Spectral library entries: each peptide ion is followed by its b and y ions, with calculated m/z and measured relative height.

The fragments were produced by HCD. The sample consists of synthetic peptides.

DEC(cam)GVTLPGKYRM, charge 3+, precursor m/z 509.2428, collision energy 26
150.058 10 y1+
245.077 260 b2+
376.200 260 y6++
405.107 80 b3+
432.742 50 y7++
462.129 20 b4+
469.223 20 y3+
483.265 180 y8++
532.800 100 y9++
561.310 679 y10++
641.326 999 y11++
654.339 30 y5+
662.245 10 b6+
751.392 280 y6+
864.476 20 y7+
965.524 50 y8+

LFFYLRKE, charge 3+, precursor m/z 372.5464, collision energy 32
148.060 40 y1+
261.160 20 b2+
276.155 80 y2+
354.706 90 y5++
428.240 100 y6++
432.257 120 y3+
545.341 529 y4+
708.404 999 y5+
855.472 290 y6+

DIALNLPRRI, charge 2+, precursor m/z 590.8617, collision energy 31
229.118 240 b2+
288.203 50 y2+
300.155 300 b3+
327.724 20 y5++
384.746 40 y6++
413.239 50 b4+
441.288 40 y7++
476.806 410 y8++
525.314 110 b9++
527.282 40 b5+
533.348 999 y9++
541.357 50 y4+
640.366 30 b6+
654.441 20 y5+
768.484 50 y6+
881.568 20 y7+
893.520 40 b8+
952.605 40 y8+

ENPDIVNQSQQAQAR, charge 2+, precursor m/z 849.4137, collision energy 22
175.119 120 y1+
244.093 80 b2+
246.156 80 y2+
374.215 90 y3+
445.252 120 y4+
456.173 130 b4+
569.257 260 b5+
573.310 130 y5+
668.325 160 b6+
701.369 110 y6+
727.871 999 y13++
788.401 270 y7+
910.427 90 b8+
916.460 130 y8+
1030.502 579 y9+
1125.517 60 b10+
1129.571 420 y10+

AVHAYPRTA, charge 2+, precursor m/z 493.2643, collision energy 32
171.113 20 b2+
308.172 230 b3+
379.209 70 b4+
408.212 999 y7++
444.257 140 y4+
457.746 70 y8++
542.272 30 b5+
607.320 260 y5+
678.357 480 y6+
815.416 110 y7+

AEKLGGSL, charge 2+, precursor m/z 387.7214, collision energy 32
132.102 759 y1+
201.087 250 b2+
219.134 320 y2+
276.155 40 y3+
329.182 50 b3+
333.177 50 y4+
442.266 120 b4+
446.261 160 y5+
499.287 30 b5+
574.356 999 y6+
643.341 150 b7+
703.398 310 y7+